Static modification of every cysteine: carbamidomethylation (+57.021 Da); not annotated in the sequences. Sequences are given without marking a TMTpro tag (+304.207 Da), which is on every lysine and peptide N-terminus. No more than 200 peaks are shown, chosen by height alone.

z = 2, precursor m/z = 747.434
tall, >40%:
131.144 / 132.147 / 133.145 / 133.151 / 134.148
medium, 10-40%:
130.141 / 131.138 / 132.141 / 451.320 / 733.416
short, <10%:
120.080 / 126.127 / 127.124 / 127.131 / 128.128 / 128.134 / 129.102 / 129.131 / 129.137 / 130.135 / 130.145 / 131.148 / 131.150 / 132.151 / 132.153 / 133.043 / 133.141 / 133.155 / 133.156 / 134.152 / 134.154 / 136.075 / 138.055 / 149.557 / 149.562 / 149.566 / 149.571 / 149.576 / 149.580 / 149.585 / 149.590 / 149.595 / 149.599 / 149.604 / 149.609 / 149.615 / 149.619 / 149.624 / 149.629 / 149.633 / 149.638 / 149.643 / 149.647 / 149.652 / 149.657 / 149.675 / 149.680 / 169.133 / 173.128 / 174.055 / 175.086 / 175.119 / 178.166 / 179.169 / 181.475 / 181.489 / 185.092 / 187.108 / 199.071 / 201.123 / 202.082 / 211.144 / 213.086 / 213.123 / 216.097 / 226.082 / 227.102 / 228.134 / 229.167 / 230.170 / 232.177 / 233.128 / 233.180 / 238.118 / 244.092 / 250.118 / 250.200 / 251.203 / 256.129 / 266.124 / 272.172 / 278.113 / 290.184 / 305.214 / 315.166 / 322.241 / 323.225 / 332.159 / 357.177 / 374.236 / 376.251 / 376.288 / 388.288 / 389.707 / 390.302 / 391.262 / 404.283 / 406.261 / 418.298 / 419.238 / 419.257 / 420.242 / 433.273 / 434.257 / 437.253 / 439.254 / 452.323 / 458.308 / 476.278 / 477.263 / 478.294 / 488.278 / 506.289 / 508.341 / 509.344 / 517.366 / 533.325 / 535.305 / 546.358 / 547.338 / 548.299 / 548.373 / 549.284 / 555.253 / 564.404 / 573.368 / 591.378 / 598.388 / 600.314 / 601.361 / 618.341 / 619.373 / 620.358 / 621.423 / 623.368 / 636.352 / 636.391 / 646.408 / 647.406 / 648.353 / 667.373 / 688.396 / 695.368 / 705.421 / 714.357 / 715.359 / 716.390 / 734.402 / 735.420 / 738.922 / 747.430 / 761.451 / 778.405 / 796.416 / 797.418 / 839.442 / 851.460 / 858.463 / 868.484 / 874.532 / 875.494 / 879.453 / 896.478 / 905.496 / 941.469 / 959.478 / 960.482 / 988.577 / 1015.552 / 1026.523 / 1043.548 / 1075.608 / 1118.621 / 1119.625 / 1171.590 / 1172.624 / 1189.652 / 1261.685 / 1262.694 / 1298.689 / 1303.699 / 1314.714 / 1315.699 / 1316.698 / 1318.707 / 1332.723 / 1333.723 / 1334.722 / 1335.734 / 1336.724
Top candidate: NSLNYFK
Probability correct: 99%
Mods: only the fixed ones; Calculated mass: 1492.8535 Da; Neutral mass: 1492.853 Da
What each peak is:
120.080: imm(F)
126.127: reporter
127.124: reporter
127.131: reporter
128.128: reporter
128.134: reporter
129.131: reporter
129.137: reporter
130.135: reporter
130.141: reporter
130.145: reporter
131.138: reporter
131.144: reporter
131.148: reporter
131.150: reporter
132.141: reporter
132.147: reporter
132.151: reporter
132.153: reporter
133.141: reporter
133.145: reporter
133.151: reporter
133.155: reporter
133.156: reporter
134.148: reporter
134.152: reporter
134.154: reporter
136.075: imm(Y)
305.214: cleaved tag
315.166: internal SLN
391.262: a1
419.257: b1
451.320: y1
452.323: y1 isotope
478.294: a2
488.278: b2-18
506.289: b2
591.378: a3
598.388: y2
601.361: b3-18
619.373: b3
705.421: a4
716.390: b4-17
733.416: b4
738.922: p-17^2+
747.430: p^2+
761.451: y3
858.463: y4-17
868.484: a5
875.494: y4
879.453: b5-17
896.478: b5
988.577: y5
1015.552: a6
1026.523: b6-17
1043.548: b6
1075.608: y6

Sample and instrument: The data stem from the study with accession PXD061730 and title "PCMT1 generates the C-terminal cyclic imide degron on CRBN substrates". The study's record names Homo sapiens and Mus musculus. Urea lysis, reduction and alkylation, methanol-chloroform precipitation, Lys-C/trypsin digestion, TMTpro 16-plex labelling, high-pH reverse-phase fractionation into 20 pooled fractions, LC-MS/MS on an Orbitrap Eclipse. Protease used: trypsin. Instrument: Orbitrap Eclipse; fragmentation: HCD.